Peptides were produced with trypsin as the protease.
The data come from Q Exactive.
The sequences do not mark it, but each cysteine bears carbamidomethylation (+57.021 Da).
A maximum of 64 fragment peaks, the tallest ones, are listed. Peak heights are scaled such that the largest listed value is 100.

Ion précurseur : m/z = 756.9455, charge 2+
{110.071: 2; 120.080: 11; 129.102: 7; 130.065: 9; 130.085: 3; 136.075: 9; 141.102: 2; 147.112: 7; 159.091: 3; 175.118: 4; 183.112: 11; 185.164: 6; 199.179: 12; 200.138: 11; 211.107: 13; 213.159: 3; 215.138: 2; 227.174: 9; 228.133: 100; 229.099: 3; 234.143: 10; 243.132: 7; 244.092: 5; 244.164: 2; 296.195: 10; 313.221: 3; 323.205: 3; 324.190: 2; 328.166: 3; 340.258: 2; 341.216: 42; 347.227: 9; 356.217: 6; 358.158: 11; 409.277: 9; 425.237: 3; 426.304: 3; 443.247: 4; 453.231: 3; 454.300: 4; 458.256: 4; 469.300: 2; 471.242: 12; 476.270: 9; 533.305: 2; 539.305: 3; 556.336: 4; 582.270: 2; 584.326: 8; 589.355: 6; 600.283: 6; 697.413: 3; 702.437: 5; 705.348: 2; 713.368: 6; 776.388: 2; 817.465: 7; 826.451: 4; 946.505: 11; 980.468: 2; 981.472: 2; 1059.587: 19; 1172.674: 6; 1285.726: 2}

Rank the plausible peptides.
- LNLILEDLLELSK, 0.99

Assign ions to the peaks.
228.13 -> b2+ | 341.22 -> b3+ | 1059.59 -> y9+ | 211.11 -> b2-NH3+ | 199.18 -> int(LI-CO) | 471.24 -> int(ILED) | 358.16 -> int(LED) | 200.14 -> a2+ | 946.51 -> y8+ | 234.14 -> y2+ | 347.23 -> y3+ | 476.27 -> y4+ | 227.17 -> int(LI) | 147.11 -> y1+ | 129.10 -> y1-H2O+ | 243.13 -> int(LE) | 817.47 -> y7+ | 589.36 -> y5+ | 1172.67 -> y10+ | 356.22 -> int(ILE) | 702.44 -> y6+ | 443.25 -> int(LELS) | 454.30 -> b4+ | 458.26 -> y4-H2O+ | 426.30 -> a4+ | 323.21 -> b3-H2O+ | 130.09 -> y1-NH3+ | 313.22 -> a3+ | 324.19 -> b3-NH3+ | 215.14 -> int(LE-CO) | 340.26 -> int(LIL) | 469.30 -> int(LILE)

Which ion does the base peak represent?
At m/z 228.133 the ion is b2+, which denotes the first 2 residues (LN), charge 1+.

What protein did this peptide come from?
histidine kinase (NITMOv2_0714, A0A0K2G890), residues 421 to 433.